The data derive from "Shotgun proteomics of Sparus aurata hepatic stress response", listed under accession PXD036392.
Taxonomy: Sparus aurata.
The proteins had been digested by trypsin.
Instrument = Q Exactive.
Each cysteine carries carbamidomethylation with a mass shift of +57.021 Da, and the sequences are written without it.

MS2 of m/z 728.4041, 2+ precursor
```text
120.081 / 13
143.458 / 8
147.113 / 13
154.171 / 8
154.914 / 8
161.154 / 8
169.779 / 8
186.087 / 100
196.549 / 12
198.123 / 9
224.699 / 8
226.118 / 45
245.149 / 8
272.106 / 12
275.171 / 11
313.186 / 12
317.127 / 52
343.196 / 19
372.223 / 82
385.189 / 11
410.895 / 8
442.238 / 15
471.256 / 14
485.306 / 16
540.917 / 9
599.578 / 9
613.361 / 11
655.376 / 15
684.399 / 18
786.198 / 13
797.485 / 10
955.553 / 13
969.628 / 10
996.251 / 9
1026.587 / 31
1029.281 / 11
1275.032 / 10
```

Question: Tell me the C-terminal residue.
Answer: Lysine, written K.

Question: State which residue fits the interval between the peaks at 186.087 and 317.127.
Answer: For a gap of 131.040, the match is methionine (M), with residue mass 131.040.

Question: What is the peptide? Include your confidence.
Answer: ANMIASALAQIPQK 99%

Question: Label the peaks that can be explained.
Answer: 147.11 is y(1); 275.17 is y(2); 372.22 is y(3); 485.31 is y(4); 613.36 is y(5); 684.40 is y(6); 797.49 is y(7); 955.55 is y(9); 1026.59 is y(10); 186.09 is b(2); 317.13 is b(3); 198.12 is internal PQ-CO; 226.12 is internal PQ; 313.19 is internal LAQ; 343.20 is internal IASA